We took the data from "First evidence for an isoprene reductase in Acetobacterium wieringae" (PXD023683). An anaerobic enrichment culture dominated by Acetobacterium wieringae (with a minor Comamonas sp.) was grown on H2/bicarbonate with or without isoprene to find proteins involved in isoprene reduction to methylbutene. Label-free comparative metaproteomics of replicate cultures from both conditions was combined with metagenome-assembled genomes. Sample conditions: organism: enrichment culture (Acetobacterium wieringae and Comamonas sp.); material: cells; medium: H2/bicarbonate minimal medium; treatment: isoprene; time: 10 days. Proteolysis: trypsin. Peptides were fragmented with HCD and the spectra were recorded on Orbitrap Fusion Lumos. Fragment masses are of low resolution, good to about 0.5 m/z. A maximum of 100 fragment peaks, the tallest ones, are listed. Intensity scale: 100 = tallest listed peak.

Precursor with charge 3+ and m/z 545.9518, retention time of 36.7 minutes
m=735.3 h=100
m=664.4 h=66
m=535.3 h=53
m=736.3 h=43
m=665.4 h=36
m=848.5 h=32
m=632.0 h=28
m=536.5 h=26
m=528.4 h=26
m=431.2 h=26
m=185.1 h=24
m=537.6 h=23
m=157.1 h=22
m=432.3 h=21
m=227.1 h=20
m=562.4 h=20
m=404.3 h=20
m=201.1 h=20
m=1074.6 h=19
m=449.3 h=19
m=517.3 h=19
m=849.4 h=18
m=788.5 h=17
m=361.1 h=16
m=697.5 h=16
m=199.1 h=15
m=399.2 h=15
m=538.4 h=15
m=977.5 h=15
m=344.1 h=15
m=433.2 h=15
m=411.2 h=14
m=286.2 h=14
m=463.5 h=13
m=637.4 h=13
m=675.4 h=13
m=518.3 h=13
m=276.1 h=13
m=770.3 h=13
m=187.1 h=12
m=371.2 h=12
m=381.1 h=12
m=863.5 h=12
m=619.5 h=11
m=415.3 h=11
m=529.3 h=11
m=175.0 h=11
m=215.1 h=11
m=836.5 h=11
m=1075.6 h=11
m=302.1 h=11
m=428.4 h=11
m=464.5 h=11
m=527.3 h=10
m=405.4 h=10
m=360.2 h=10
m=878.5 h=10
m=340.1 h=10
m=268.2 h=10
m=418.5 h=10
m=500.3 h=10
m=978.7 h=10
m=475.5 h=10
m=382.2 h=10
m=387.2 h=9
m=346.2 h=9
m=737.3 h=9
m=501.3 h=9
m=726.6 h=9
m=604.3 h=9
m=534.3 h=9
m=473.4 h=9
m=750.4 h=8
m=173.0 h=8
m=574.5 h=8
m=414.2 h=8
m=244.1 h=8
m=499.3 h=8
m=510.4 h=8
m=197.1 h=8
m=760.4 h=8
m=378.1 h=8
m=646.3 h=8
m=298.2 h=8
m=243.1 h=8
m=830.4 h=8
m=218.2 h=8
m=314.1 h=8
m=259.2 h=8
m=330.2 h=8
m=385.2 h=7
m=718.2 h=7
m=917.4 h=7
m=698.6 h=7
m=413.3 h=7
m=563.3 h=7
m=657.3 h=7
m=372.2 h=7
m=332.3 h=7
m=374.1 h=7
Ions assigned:
- y2, 276.1
- y3, 404.3
- y4, 535.3
- y5, 664.4
- y6, 735.3
- y7, 848.5
- y8, 977.5
- y9, 1074.6
- y10++, 619.5
- y12++, 726.6
- b2, 185.1
- b3, 298.2
- b4, 399.2
- b5, 562.4
- b6++, 330.2
- b7, 788.5
- y3-NH3, 387.2
- y4-H2O, 517.3
- y5-H2O, 646.3
- y7-H2O, 830.4
- a5, 534.3
- y1-H2O or a2, 157.1
- b5 isotope, 563.3
- y5 isotope, 665.4
- y6 isotope, 736.3
- y7 isotope, 849.4
- y8 isotope, 978.7
- y9 isotope, 1075.6
Candidate: LAITYPEIAEMQTR
Reliability: high, 99%
Modifications: none | Formula: C72H118N18O23S | Intensity explained: 42% | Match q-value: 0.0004 | Order not fixed by the main ion series: L1-A2, T13-R14